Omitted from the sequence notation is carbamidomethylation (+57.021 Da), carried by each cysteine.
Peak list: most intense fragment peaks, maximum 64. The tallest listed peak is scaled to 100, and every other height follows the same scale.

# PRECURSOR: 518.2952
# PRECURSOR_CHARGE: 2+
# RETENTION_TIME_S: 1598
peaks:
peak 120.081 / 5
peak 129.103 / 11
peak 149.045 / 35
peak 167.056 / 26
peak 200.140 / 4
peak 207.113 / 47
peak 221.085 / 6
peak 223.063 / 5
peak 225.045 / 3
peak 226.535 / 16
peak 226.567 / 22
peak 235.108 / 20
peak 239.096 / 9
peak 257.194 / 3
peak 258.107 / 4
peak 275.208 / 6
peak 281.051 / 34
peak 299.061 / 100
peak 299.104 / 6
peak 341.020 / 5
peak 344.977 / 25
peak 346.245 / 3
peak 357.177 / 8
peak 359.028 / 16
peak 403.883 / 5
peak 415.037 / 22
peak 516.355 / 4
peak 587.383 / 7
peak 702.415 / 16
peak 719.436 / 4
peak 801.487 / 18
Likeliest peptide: SFVDAAVAKK [99%]
Molecular formula: C47H78N12O14; Precursor error: -0.2 ppm; Bond coverage: 6 of 9; Measured neutral mass: 1034.576 Da; Order taken from the database: S1-F2, A6-V7
Ions assigned: immonium F = 120.081; y1-H2O = 129.103; a2 = 207.113; b2 = 235.108; DAA internal = 258.107; y2 = 275.208; y3 = 346.245; VDAA internal = 357.177; y5 = 516.355; y6 = 587.383; y7 = 702.415; y8 = 801.487

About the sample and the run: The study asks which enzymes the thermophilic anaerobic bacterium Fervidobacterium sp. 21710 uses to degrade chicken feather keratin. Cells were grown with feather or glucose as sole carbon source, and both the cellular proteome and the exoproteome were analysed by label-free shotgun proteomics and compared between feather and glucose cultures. Proteins extracted by bead-beating, short SDS-PAGE migration, single band excised, cysteines alkylated, trypsin digestion; peptides analysed on Orbitrap Exploris 480 in data-dependent mode; spectral counting. Sample conditions: organism: Fervidobacterium sp; strain: DSM 21710; genome: CP126500. Cleaved with trypsin. Mass spectrometer used: Orbitrap Exploris 480.